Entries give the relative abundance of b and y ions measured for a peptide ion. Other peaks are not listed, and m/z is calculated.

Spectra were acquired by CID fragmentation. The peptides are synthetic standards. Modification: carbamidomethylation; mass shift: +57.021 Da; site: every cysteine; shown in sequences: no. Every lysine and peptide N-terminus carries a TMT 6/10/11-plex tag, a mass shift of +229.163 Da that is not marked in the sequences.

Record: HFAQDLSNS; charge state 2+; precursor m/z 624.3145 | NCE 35
m/z:571.793, height:100.0, ion:b8++
m/z:414.714, height:76.0, ion:b5++
m/z:941.504, height:64.0, ion:b6
m/z:471.256, height:56.0, ion:b6++
m/z:514.298, height:45.0, ion:b2
m/z:828.420, height:32.0, ion:b5
m/z:585.335, height:30.0, ion:b3
m/z:713.393, height:26.0, ion:b4
m/z:1028.536, height:24.0, ion:b7
m/z:535.236, height:13.0, ion:y5
m/z:307.125, height:10.0, ion:y3
m/z:367.229, height:9.0, ion:b1
m/z:663.294, height:9.0, ion:y6
m/z:420.209, height:7.0, ion:y4
m/z:220.093, height:6.0, ion:y2
m/z:734.332, height:6.0, ion:y7
m/z:357.200, height:5.0, ion:b4++
m/z:881.400, height:4.0, ion:y8

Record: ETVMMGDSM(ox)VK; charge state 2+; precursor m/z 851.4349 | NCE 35
m/z:993.458, height:100.0, ion:b7
m/z:709.412, height:50.0, ion:y4
m/z:821.410, height:37.5, ion:b5
m/z:376.276, height:25.0, ion:y1
m/z:559.329, height:25.0, ion:b3
m/z:690.369, height:25.0, ion:b4
m/z:1143.541, height:25.0, ion:y8
m/z:359.213, height:12.5, ion:b1
m/z:460.260, height:12.5, ion:b2
m/z:881.460, height:12.5, ion:y6
m/z:1012.500, height:12.5, ion:y7

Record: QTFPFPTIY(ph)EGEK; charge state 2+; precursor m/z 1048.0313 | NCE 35
m/z:1489.718, height:100.0, ion:y10
m/z:606.345, height:69.0, ion:b3
m/z:850.466, height:65.0, ion:b5
m/z:1245.597, height:65.0, ion:y8
m/z:562.340, height:37.0, ion:y3
m/z:459.276, height:27.0, ion:b2
m/z:934.412, height:25.0, ion:y5
m/z:1392.665, height:22.0, ion:y9
m/z:358.229, height:19.0, ion:b1
m/z:376.276, height:18.0, ion:y1
m/z:1719.787, height:15.0, ion:b12
m/z:1636.786, height:14.0, ion:y11
m/z:1161.651, height:13.0, ion:b8
m/z:1737.834, height:13.0, ion:y12
m/z:691.382, height:10.0, ion:y4
m/z:1148.544, height:10.0, ion:y7
m/z:1533.723, height:10.0, ion:b10
m/z:505.318, height:5.0, ion:y2
m/z:623.302, height:5.0, ion:y8++
m/z:703.398, height:5.0, ion:b4
m/z:745.362, height:5.0, ion:y10++
m/z:818.897, height:5.0, ion:y11++
m/z:947.519, height:3.0, ion:b6
m/z:1404.680, height:3.0, ion:b9
m/z:1590.744, height:3.0, ion:b11
m/z:869.421, height:2.0, ion:y12++
m/z:1048.567, height:2.0, ion:b7
m/z:696.836, height:1.0, ion:y9++